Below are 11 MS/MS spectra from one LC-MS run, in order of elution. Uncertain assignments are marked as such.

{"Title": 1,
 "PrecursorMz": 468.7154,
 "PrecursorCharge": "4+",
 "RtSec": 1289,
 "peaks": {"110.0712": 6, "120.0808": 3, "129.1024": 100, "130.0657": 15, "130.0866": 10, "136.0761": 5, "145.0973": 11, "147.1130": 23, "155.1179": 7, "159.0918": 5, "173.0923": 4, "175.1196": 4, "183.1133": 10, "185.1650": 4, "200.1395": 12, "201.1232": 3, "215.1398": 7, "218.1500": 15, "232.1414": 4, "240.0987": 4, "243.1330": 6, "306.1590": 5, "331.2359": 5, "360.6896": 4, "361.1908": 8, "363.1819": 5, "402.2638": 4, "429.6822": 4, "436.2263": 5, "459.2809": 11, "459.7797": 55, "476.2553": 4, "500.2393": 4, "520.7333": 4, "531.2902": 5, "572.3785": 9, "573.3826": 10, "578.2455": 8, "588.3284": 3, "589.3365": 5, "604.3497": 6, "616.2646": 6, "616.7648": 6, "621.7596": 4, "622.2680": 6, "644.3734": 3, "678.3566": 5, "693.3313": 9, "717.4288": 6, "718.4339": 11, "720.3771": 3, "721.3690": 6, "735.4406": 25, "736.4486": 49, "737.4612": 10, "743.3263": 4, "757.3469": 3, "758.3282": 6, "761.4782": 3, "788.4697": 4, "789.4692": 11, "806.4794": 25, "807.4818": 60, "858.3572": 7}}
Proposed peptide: KVEWSSDT(-18.01)VDNEHMGR
How sure: doubtful, 35%
Other possibilities: none of these [leaning, 65%]
Marked peaks: 110.0712 is imm H; 159.0918 is imm W; 175.1196 is y1; 232.1414 is y2; 363.1819 is y3; 429.6822 is y7++; 500.2393 is y4; 520.7333 is y9++; 578.2455 is y10++; 621.7596 is y11++; 743.3263 is y6; 758.3282 is y13++; 858.3572 is y7

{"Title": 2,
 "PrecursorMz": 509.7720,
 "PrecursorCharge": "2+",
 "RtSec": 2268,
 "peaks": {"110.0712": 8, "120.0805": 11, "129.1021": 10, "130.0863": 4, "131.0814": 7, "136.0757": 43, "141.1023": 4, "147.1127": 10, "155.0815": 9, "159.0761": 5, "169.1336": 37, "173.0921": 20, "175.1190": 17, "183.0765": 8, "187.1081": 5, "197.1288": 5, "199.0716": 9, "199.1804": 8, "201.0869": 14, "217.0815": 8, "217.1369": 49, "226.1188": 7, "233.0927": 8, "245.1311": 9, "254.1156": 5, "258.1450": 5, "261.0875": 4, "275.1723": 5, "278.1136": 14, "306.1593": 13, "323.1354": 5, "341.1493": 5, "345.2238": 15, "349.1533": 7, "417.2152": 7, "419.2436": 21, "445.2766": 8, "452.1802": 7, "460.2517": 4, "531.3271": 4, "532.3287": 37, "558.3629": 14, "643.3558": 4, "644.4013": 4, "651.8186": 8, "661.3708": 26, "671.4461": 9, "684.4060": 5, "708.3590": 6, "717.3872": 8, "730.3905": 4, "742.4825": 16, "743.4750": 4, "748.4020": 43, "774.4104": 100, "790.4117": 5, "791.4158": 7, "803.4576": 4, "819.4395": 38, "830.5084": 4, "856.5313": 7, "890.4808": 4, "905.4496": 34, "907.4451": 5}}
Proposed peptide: IMGGSIDGLR
How sure: confident, 99%
Other possibilities: none
Marked peaks: 175.1190 is y1; 217.1369 is a2; 245.1311 is b2; 258.1450 is internal GSI; 345.2238 is y3; 460.2517 is y4; 717.3872 is y7; 774.4104 is y8; 905.4496 is y9

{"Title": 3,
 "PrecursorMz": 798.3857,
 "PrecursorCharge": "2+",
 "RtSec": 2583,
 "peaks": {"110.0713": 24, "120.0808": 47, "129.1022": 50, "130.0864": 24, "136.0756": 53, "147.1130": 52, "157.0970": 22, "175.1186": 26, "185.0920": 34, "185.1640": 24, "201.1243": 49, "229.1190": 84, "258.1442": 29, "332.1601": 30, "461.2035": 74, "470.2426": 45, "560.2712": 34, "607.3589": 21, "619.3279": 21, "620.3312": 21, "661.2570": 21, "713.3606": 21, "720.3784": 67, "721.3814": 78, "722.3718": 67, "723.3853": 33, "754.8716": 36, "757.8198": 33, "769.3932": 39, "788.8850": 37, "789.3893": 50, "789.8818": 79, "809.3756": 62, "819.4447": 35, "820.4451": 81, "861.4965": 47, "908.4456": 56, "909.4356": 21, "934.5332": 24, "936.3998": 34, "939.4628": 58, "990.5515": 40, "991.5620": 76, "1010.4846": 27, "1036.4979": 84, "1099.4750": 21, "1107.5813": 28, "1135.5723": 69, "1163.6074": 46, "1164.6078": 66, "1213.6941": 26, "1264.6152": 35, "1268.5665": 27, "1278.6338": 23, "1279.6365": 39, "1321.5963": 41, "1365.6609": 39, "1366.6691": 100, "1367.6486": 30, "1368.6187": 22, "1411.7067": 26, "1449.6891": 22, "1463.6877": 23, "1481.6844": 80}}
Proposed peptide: SPFEVQVSPEAGAQK + a sodium ion in place of a proton (+21.982 Da) (site open)
How sure: fairly confident, 90%
Other possibilities: none
Marked peaks: 120.0808 is imm F; 129.1022 is y1-H2O; 130.0864 is y1-NH3; 147.1130 is y1; 157.0970 is a2; 185.0920 is b2; 258.1442 is y2-NH3; 332.1601 is b3; 461.2035 is b4; 560.2712 is b5; 754.8716 is y14++; 769.3932 is b7-H2O; 789.3893 is parent-H2O++; 789.8818 is parent-NH3++; 809.3756 is y8; 908.4456 is y9; 1036.4979 is y10; 1135.5723 is y11; 1264.6152 is y12; 1321.5963 is b13

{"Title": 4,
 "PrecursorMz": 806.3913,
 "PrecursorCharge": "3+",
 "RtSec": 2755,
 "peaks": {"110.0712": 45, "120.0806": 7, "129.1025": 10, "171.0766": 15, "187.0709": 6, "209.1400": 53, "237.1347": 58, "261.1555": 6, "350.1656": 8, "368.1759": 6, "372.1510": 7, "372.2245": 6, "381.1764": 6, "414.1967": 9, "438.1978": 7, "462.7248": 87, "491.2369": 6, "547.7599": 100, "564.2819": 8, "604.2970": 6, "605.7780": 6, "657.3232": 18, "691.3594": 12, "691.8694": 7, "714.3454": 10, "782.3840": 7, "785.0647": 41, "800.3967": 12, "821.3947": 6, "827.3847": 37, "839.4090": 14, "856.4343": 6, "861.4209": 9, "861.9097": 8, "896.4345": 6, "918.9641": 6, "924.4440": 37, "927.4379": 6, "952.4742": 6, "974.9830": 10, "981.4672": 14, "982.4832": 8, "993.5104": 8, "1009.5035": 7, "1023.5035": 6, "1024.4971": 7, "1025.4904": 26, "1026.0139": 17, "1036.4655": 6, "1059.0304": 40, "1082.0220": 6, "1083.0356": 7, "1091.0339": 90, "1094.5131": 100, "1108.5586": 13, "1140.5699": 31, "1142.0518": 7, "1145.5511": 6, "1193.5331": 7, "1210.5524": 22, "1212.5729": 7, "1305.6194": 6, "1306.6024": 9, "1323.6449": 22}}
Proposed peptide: GEQGPPGPTGFQGLP(+15.99)GPP(+15.99)GPP(+15.99)GEGGK
How sure: doubtful, 35%
Other possibilities: none of these [leaning, 65%]
Marked peaks: 120.0806 is imm F; 129.1025 is y1-H2O; 171.0766 is internal P(+15.99)G; 187.0709 is b2; 261.1555 is y3; 372.1510 is b4; 381.1764 is internal P(+15.99)GPP(+15.99); 414.1967 is y9++; 438.1978 is internal P(+15.99)GPP(+15.99)G; 462.7248 is y10++; 491.2369 is y11++; 547.7599 is y12++; 604.2970 is y13++; 657.3232 is y7; 714.3454 is y8; 821.3947 is b9; 827.3847 is y9; 924.4440 is y10; 974.9830 is y21++; 981.4672 is y11; 1023.5035 is y22++; 1094.5131 is y12; 1193.5331 is b13-NH3; 1210.5524 is b13; 1305.6194 is b14-H2O; 1306.6024 is b14-NH3; 1323.6449 is b14

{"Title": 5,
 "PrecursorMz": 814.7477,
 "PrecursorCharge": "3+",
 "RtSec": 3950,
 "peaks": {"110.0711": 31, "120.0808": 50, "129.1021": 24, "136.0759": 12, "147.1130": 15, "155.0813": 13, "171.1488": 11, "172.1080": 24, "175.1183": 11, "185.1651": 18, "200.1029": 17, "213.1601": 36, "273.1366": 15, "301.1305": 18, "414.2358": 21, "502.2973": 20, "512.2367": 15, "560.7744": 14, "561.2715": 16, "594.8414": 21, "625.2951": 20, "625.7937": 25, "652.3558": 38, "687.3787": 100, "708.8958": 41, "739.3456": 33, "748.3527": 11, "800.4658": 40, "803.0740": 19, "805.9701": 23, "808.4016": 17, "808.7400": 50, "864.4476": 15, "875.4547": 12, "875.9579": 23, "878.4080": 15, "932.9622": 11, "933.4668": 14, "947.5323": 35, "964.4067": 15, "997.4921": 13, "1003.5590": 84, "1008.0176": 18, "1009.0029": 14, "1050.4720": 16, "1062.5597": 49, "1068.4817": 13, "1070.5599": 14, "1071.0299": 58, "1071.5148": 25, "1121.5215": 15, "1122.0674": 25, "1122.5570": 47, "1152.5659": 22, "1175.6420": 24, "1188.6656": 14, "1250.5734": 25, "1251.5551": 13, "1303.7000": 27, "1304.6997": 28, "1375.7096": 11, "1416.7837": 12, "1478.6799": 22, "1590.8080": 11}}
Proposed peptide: QADLTSVHSQAELDFLGQNLQK
How sure: confident, 99%
Other possibilities: none
Marked peaks: 110.0711 is imm H; 120.0808 is imm F; 129.1021 is y1-H2O; 147.1130 is y1; 172.1080 is a2; 200.1029 is b2; 502.2973 is y4; 512.2367 is b5-NH3; 560.7744 is b11-H2O++; 561.2715 is b11-NH3++; 625.2951 is b12-H2O++; 625.7937 is b12-NH3++; 687.3787 is y6; 739.3456 is b14-H2O++; 748.3527 is b14++; 800.4658 is y7; 808.7400 is parent-H2O+++; 864.4476 is y15++; 947.5323 is y8; 1008.0176 is y18++; 1050.4720 is b10-NH3; 1062.5597 is y9; 1121.5215 is b11-NH3; 1122.0674 is y20++; 1175.6420 is y10; 1250.5734 is b12-NH3; 1304.6997 is y11; 1375.7096 is y12; 1478.6799 is b14-NH3; 1590.8080 is y14

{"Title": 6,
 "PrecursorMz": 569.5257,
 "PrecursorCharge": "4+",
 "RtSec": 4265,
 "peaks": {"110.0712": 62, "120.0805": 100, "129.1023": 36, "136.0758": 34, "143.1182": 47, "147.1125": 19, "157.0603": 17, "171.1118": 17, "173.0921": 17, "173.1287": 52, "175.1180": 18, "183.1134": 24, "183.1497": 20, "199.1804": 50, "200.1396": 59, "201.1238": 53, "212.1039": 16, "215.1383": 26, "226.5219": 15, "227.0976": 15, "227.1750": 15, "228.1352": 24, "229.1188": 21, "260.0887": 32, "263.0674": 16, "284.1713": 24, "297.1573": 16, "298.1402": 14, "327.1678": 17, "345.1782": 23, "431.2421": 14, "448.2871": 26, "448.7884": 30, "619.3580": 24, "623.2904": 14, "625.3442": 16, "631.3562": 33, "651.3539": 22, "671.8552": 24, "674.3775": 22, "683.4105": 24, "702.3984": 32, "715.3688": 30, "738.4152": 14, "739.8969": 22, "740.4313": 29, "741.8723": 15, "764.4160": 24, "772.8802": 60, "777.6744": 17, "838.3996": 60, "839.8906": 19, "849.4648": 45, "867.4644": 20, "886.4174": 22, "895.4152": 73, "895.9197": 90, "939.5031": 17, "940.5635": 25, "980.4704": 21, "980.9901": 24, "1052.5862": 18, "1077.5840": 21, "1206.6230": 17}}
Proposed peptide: ISDGINMN(+0.98)SHQEVFASLFHK
How sure: fairly confident, 95%
Other possibilities: none
Marked peaks: 110.0712 is imm H; 120.0805 is imm F; 129.1023 is y1-H2O; 143.1182 is internal GI-CO; 147.1125 is y1; 171.1118 is internal GI; 173.1287 is a2; 183.1134 is b2-H2O; 200.1396 is internal IN-CO; 201.1238 is b2; 228.1352 is internal IN; 229.1188 is internal EV; 260.0887 is internal SDG; 284.1713 is y2; 298.1402 is b3-H2O; 431.2421 is y3; 631.3562 is y5; 671.8552 is y11++; 702.3984 is y6; 715.3688 is y12++; 772.8802 is y13++; 838.3996 is y14++; 849.4648 is y7; 886.4174 is y15-H2O++; 895.4152 is y15++; 895.9197 is y15++ isotope; 980.4704 is y17++; 1077.5840 is y9

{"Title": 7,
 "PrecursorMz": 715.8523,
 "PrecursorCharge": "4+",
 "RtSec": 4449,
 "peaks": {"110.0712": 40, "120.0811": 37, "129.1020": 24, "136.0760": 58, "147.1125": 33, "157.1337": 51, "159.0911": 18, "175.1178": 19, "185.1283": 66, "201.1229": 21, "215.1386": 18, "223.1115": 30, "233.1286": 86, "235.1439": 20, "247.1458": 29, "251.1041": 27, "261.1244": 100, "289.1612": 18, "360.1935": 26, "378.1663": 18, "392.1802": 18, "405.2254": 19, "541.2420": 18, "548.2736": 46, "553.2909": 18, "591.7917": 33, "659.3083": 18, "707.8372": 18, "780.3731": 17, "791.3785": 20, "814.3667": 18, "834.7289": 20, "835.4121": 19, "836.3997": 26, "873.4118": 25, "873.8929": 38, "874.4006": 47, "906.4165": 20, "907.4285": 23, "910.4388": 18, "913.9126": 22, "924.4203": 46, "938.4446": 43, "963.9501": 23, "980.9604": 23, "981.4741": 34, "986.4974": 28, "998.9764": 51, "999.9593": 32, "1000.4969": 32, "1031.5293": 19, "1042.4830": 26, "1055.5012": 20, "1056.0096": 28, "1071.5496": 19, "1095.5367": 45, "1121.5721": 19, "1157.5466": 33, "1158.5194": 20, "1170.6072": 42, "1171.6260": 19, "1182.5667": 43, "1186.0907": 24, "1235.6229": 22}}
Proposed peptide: PYVYDLIAVSNHYGAMGVGHYTAYAK
How sure: fairly confident, 85%
Other possibilities: none of these [doubtful, 15%]
Marked peaks: 110.0712 is imm H; 129.1020 is y1-H2O; 136.0760 is imm Y; 147.1125 is y1; 201.1229 is y2-NH3; 233.1286 is a2; 261.1244 is b2; 360.1935 is b3; 378.1663 is internal VYD; 392.1802 is internal YDL; 553.2909 is y5; 835.4121 is y7-H2O; 836.3997 is y7-NH3; 910.4388 is y8; 913.9126 is y17++; 998.9764 is y19++; 1055.5012 is y20++; 1056.0096 is y20++ isotope; 1121.5721 is b10; 1235.6229 is b11

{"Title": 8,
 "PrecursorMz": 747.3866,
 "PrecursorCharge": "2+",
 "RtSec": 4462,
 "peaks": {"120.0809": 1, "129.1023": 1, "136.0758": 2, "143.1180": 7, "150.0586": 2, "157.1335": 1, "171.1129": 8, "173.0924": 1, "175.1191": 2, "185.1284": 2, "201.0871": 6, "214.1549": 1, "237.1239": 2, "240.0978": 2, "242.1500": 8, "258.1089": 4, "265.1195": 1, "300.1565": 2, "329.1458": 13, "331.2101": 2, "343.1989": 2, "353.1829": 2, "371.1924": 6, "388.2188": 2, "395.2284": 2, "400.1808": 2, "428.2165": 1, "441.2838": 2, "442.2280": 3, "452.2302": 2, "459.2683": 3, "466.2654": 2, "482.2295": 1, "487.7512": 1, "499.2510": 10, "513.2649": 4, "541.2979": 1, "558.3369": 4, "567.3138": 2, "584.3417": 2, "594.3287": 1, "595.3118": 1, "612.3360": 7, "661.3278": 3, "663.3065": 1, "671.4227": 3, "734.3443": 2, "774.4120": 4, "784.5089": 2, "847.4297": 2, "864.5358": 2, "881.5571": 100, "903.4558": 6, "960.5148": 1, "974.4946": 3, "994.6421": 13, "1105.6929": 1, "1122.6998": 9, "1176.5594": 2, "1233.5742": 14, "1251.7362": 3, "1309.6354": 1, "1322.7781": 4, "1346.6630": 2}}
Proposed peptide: IAYDALLAAGDSWK
How sure: fairly confident, 85%
Other possibilities: none of these [doubtful, 15%]
Marked peaks: 129.1023 is y1-H2O; 136.0758 is imm Y; 157.1335 is a2; 185.1284 is b2; 663.3065 is y6; 734.3443 is y7; 847.4297 is y8; 960.5148 is y9; 1309.6354 is y12

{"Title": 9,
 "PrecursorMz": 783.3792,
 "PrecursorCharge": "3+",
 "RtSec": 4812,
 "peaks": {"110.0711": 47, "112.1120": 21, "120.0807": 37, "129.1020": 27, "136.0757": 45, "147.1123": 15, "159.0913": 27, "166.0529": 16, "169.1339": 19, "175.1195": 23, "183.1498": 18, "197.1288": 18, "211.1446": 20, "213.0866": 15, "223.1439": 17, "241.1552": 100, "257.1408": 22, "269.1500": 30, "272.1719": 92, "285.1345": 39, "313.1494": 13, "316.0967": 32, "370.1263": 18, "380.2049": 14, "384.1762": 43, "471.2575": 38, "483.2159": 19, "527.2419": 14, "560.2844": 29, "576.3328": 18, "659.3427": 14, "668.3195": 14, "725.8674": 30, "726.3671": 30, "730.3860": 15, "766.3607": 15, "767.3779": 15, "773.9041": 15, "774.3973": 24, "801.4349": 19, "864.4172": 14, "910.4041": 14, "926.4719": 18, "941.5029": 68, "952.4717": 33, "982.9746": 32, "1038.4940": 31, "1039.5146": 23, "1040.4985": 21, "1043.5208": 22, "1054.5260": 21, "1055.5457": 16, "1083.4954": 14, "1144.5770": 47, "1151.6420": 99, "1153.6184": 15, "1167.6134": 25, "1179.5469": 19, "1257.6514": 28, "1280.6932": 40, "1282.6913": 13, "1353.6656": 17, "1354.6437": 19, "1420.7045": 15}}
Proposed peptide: (+26.02)-ELDPTNMTYITNQAAVHFEK
How sure: fairly confident, 85%
Other possibilities: none of these [doubtful, 15%]
Marked peaks: 110.0711 is imm H; 120.0807 is imm F; 129.1020 is y1-H2O; 136.0757 is imm Y; 147.1123 is y1; 241.1552 is a2; 269.1500 is b2; 313.1494 is internal PTN; 384.1762 is b3; 560.2844 is y4; 659.3427 is y5; 730.3860 is y6; 801.4349 is y7; 910.4041 is b8-H2O; 982.9746 is y17++; 1040.4985 is y18++; 1043.5208 is y9; 1144.5770 is y10; 1257.6514 is y11; 1420.7045 is y12

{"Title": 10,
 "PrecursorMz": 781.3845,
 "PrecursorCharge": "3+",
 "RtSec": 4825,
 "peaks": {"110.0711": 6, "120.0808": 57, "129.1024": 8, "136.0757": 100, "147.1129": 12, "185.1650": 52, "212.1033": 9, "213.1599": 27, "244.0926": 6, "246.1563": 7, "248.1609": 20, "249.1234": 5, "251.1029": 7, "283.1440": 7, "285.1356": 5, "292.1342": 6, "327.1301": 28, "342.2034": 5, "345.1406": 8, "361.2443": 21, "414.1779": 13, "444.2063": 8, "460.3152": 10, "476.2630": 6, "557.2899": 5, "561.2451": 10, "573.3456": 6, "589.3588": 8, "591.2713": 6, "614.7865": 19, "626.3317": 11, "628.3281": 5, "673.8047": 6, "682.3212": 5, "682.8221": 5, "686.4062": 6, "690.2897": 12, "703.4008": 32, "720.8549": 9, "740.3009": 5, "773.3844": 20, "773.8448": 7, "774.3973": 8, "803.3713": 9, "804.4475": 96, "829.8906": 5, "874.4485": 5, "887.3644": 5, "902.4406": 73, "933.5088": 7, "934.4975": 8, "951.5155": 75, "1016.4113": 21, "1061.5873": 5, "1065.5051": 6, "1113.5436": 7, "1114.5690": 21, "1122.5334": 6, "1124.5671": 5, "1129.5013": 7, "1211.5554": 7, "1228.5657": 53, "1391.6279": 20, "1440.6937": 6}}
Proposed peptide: VLEFHFEPNDYFTNEVLTK
How sure: confident, 99%
Other possibilities: none
Marked peaks: 110.0711 is imm H; 120.0808 is imm F; 129.1024 is y1-H2O; 136.0757 is imm Y; 147.1129 is y1; 185.1650 is a2; 212.1033 is internal PN; 213.1599 is b2; 244.0926 is internal NE; 248.1609 is y2; 249.1234 is internal FT; 285.1356 is internal FH; 327.1301 is internal PND; 342.2034 is b3; 345.1406 is internal TNE; 361.2443 is y3; 414.1779 is internal EFH; 444.2063 is internal TNEV; 460.3152 is y4; 476.2630 is y8++; 561.2451 is internal EFHF; 589.3588 is y5; 614.7865 is b10++; 626.3317 is b5; 703.4008 is y6; 720.8549 is y12++; 804.4475 is y7; 874.4485 is a7; 902.4406 is b7; 933.5088 is y8-H2O; 934.4975 is y8-NH3; 951.5155 is y8; 1065.5051 is y17++; 1113.5436 is b9; 1114.5690 is y9; 1228.5657 is b10; 1391.6279 is b11; 1440.6937 is y12

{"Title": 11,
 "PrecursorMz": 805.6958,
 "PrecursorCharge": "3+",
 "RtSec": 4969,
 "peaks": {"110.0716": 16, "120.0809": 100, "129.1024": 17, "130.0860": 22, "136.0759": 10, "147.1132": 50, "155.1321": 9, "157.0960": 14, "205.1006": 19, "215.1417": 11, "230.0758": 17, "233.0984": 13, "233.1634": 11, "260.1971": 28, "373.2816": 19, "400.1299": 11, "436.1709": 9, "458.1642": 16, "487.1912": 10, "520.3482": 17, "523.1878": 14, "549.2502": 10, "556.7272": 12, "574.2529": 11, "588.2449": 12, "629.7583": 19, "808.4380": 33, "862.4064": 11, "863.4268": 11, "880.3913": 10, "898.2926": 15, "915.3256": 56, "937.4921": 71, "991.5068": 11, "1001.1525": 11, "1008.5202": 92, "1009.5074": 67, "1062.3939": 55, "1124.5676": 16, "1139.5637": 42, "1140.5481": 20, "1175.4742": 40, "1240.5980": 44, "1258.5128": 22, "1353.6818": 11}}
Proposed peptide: GFHDN(+0.98)NNDFLTMAEC(+57.02)QFIIK
How sure: tentative, 40%
Other possibilities: GFHDNN(+0.98)NDFLTMAEC(+57.02)QFIIK [tentative, 40%]; GFHDNNN(+0.98)DFLTMAEC(+57.02)QFIIK [doubtful, 15%]
Too few site-determining ions to place the modification firmly.
Marked peaks for the first candidate: 110.0716 is imm H; 120.0809 is imm F; 129.1024 is y1-H2O; 130.0860 is y1-NH3; 147.1132 is y1; 205.1006 is b2; 230.0758 is internal N(+0.98)N; 260.1971 is y2; 373.2816 is y3; 458.1642 is b8++; 520.3482 is y4; 523.1878 is b9-NH3++; 549.2502 is internal C(+57.02)QFI; 588.2449 is b10++; 629.7583 is b11-H2O++; 808.4380 is y6; 898.2926 is b8-NH3; 915.3256 is b8; 937.4921 is y7; 991.5068 is y8-NH3; 1008.5202 is y8; 1062.3939 is b9; 1139.5637 is y9; 1175.4742 is b10; 1240.5980 is y10; 1258.5128 is b11-H2O; 1353.6818 is y11

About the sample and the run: Origin (species): Mus musculus. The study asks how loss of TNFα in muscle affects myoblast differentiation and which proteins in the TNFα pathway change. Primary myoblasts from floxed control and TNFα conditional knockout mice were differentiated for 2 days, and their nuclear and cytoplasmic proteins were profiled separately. Experimental condition: material: primary myoblasts; genotype: floxed control (Tnf flox); time: 2 days differentiation; extract: cytoplasmic protein fraction. Digestion: trypsin. The instrument in this experiment was Orbitrap Exploris 480; ions were fragmented by HCD.